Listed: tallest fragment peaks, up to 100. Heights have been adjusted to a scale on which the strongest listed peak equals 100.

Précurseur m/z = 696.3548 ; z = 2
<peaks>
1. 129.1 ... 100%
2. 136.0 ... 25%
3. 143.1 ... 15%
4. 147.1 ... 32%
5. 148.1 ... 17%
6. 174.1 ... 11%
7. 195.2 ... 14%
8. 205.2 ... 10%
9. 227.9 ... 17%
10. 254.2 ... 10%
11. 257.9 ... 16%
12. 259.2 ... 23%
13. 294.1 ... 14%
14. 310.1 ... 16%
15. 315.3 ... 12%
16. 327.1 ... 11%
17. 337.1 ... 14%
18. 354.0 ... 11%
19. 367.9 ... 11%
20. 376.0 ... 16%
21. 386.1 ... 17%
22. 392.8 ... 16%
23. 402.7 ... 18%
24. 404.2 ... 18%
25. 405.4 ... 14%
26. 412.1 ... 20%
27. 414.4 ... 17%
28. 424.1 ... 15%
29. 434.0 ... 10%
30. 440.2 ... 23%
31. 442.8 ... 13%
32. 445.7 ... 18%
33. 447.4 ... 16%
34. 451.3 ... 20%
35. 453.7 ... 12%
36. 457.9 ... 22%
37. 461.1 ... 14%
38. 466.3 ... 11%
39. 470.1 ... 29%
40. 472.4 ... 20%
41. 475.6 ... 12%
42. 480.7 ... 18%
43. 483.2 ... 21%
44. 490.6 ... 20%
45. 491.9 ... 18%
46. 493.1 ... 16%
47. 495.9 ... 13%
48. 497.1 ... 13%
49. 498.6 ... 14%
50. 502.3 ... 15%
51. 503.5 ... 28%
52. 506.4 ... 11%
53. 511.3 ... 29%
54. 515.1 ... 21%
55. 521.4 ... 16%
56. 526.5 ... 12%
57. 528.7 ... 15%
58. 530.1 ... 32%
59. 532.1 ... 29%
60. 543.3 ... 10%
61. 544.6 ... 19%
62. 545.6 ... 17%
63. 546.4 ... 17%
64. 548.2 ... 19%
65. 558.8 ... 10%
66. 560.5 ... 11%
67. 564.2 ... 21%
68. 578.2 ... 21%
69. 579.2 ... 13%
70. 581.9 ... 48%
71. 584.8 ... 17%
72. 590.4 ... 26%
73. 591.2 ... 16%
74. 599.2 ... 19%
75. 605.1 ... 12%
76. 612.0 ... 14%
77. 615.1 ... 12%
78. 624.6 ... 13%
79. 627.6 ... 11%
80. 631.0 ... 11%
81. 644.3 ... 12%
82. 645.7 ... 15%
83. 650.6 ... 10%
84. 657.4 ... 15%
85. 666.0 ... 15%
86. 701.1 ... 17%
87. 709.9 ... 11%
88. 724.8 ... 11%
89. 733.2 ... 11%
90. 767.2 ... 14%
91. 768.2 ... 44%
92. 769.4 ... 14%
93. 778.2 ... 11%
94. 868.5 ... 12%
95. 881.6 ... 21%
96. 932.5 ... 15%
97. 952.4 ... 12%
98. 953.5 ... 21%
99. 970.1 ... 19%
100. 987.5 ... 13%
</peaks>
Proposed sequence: STGGHALHAGAEGVK
Match probability: 90%
Modifications: none | Formula: C58H94N20O20 | Mass error: -0.2 ppm | Intensity explained: 18% | Cleavages seen: 6 of 14 | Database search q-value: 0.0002
Marked peaks:
* 129.1 = y1-H2O
* 147.1 = y1
* 440.2 = b5
* 503.5 = y5
* 511.3 = b6
* 560.5 = y6
* 768.2 = y8
* 769.4 = y8 isotope
* 881.6 = y9
* 952.4 = y10

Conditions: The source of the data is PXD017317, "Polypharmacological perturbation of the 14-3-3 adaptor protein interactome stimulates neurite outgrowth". Sampled organism(s): Rattus norvegicus. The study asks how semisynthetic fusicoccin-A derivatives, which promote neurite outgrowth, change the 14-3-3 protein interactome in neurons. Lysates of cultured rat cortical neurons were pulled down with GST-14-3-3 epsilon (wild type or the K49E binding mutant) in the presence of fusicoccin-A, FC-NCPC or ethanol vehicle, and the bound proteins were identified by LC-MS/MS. Recorded for this sample: material: cortical neuron lysate; time: 7 days in vitro; extract: GST-14-3-3 epsilon pull-down. Enzyme: trypsin. Spectra from Orbitrap Fusion. The fragment scans are low resolution (about ±0.5 m/z).